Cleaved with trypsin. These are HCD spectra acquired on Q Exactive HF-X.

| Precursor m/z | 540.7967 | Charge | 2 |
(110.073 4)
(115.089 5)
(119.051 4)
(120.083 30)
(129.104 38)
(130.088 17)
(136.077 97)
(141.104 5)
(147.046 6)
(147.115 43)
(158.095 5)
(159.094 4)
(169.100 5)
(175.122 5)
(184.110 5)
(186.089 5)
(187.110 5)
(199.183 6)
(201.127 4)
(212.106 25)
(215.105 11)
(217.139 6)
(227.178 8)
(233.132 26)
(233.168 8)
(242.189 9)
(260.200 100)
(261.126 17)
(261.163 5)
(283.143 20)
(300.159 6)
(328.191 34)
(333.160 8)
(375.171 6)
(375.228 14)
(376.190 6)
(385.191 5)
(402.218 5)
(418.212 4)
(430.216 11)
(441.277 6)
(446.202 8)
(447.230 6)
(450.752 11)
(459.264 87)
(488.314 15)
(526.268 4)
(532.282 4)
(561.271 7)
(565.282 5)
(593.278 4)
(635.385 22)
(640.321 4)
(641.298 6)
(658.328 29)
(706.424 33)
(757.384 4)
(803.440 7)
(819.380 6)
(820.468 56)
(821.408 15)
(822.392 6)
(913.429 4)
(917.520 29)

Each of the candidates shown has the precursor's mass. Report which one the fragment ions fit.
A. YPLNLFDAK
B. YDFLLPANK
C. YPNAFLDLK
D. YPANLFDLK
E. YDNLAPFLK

(C)

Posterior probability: 99%
Assigned peaks:
260.200 → y2
136.077 → immonium Y
459.264 → y8++
820.468 → y7
147.115 → y1
129.104 → y1-H2O
706.424 → y6
120.083 → immonium F
917.520 → y8
658.328 → int PNAFLD
233.132 → a2
212.106 → int PN
635.385 → y5
283.143 → int PNA
130.088 → y1-NH3
261.126 → b2
488.314 → y4
375.228 → y3
450.752 → y8-NH3++
430.216 → int PNAF
242.189 → y2-H2O
333.160 → int NAF
233.168 → int FL-CO
803.440 → y7-NH3
376.190 → int FLD
375.171 → b3
447.230 → int AFLD
158.095 → int NA-CO
184.110 → int PN-CO
186.089 → int NA
261.163 → int FL
565.282 → a5
593.278 → b5
532.282 → precursor-NH3++